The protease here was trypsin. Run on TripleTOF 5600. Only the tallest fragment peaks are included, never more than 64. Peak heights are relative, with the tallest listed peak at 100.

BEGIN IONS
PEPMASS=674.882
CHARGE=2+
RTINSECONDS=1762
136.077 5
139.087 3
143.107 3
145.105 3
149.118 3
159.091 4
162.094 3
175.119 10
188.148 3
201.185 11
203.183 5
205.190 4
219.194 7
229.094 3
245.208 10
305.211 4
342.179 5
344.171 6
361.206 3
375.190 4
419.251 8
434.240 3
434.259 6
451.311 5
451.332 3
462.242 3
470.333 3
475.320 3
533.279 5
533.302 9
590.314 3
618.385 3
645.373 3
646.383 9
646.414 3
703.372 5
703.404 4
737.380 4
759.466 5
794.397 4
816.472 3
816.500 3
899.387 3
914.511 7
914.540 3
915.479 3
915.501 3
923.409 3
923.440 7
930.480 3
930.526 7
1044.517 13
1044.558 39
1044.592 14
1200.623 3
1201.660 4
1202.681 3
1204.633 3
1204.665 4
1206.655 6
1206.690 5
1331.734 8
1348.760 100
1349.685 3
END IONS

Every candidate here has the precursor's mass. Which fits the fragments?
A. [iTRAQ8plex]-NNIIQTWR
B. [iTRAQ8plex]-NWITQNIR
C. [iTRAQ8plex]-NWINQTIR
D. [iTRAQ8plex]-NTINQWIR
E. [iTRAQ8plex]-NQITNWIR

The peptide is [iTRAQ8plex]-NNIIQTWR (A).

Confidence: 99%
Ions assigned:
- parent, 1348.760
- y(1), 175.119
- b(2), 533.302
- b(3), 646.383
- b(1), 419.251
- y(7), 930.526
- y(2)-17, 344.171
- b(4), 759.466
- W immonium, 159.091
- cleaved tag, 305.211
- y(4), 590.314
- y(6), 816.472
- y(3), 462.242
- a(3), 618.385